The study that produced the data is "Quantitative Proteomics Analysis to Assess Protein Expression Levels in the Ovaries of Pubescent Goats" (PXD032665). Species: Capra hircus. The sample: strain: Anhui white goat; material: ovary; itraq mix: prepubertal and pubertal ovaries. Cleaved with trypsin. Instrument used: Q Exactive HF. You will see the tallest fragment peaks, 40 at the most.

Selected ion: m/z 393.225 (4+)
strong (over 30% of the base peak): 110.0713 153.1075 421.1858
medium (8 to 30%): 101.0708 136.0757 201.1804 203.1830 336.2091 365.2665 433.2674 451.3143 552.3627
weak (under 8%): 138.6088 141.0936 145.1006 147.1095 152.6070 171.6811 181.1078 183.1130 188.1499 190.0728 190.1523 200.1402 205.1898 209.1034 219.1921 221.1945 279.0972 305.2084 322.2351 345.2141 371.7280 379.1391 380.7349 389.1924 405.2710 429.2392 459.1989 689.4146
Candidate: (itraq8)-QVYDAHTK(itraq8) - very high, 99%
Chemical formula: C56[13C]14H112N18[15N]2O20 | Explained intensity: 36% | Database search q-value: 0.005 | Precursor neutral mass: 1568.871 Da
Peaks accounted for: {"101.0708": "immonium Q", "110.0713": "immonium H", "136.0757": "immonium Y", "305.2084": "tag ion", "336.2091": "y3-H2O++", "345.2141": "y3++", "371.7280": "y4-H2O++", "380.7349": "y4++", "405.2710": "a1+", "429.2392": "y5-H2O++", "433.2674": "b1+", "451.3143": "y1+", "552.3627": "y2+", "689.4146": "y3+"}